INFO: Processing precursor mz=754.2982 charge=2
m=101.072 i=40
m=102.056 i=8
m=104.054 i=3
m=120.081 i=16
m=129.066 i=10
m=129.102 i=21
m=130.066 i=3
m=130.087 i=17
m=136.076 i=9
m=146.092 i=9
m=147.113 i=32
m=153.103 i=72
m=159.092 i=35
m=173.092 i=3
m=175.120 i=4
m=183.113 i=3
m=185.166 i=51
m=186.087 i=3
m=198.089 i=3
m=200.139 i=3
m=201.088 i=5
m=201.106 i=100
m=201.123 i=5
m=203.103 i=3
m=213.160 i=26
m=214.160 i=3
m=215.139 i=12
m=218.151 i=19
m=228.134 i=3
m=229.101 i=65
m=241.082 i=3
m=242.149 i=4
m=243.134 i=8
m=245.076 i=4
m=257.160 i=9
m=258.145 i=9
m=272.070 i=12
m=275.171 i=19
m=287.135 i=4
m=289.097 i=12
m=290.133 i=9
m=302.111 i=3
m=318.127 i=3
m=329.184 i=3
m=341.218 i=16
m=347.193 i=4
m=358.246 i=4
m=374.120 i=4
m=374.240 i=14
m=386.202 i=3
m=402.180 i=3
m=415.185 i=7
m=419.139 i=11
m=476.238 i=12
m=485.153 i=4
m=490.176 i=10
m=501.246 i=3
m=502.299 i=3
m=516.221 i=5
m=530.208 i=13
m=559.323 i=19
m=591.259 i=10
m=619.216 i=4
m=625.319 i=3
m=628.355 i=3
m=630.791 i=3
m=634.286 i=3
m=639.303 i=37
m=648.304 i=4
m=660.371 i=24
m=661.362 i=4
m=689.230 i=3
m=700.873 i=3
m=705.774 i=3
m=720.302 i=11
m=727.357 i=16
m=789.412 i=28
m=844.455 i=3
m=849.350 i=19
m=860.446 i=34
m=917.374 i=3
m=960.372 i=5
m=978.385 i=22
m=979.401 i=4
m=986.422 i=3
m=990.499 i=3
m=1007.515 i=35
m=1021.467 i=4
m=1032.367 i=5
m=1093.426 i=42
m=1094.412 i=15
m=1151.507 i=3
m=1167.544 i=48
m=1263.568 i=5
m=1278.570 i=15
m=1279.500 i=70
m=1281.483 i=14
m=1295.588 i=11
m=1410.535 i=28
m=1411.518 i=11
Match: PMWDEEEDEEAK - 99%
Mods: none
Elemental formula: C63H90N14O27S
Precursor mass error: -0.1 ppm
Matched intensity: 41%
From protein: Filamin-A (FLNA, P21333)
Location: 153-164
Residues whose order the peaks leave open: none
Marked peaks:
| m/z | ion |
|---|---|
| 201.106 | a2 |
| 1279.500 | y10 |
| 229.101 | b2 |
| 1093.426 | y9 |
| 159.092 | imm. W |
| 147.113 | y1 |
| 1410.535 | y11 |
| 978.385 | y8 |
| 129.102 | y1-H2O |
| 849.350 | y7 |
| 218.151 | y2 |
| 130.087 | y1-NH3 |
| 530.208 | b4 |
| 476.238 | y4 |
| 720.302 | y6 |
| 591.259 | y5 |
| 102.056 | imm. E |
| 415.185 | b3 |
| 201.123 | y2-NH3 |
| 1032.367 | b8 |
| 960.372 | y8-H2O |
| 374.120 | int(DEE) |
| 347.193 | y3 |
| 329.184 | y3-H2O |
| 705.774 | y11++ |
| 200.139 | y2-H2O |
| 104.054 | imm. M |

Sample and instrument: The sample analysed here came from Homo sapiens. Sample conditions: material: cells; extract: HLA class I bound peptides (immunoprecipitation); fraction: SCX fraction 1. Fragmented using HCD.